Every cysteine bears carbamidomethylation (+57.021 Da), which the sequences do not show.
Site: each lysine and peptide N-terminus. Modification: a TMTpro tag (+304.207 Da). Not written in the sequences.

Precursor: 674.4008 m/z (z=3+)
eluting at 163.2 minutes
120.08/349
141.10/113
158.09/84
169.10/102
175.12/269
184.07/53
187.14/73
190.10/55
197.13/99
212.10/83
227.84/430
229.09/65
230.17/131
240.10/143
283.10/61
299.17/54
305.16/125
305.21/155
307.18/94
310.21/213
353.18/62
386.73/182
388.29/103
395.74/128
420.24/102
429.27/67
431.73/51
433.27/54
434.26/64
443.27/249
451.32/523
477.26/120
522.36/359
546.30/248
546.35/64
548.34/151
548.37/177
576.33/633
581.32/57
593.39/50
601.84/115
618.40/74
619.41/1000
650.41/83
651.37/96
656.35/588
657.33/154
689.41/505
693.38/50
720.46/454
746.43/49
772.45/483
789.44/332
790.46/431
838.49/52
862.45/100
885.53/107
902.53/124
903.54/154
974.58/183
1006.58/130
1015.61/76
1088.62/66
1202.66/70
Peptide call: DGVLTLANNVTPAK
Certainty: firm
Theoretical neutral mass: 2020.1814 Da | Mass error: -0.4 ppm | Intensity explained: 52% | From protein: Microtubule-associated protein 4 (MAP4, P27816) | Observed mass: 2020.181 Da
Assigned peaks:
141.10,internal PA-CO
169.10,internal PA
229.09,internal NN
299.17,internal LAN
305.21,tag ion
310.21,y3^2
420.24,b1
451.32,y1
477.26,b2
522.36,y2
548.34,a3
576.33,b3
619.41,y3
689.41,b4
720.46,y4
772.45,b5-H2O
790.46,b5
885.53,b6-H2O
903.54,b6
974.58,b7
1088.62,b8
1202.66,b9

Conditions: Organism of origin: Homo sapiens. The protease here was trypsin. Fragmentation was carried out by HCD.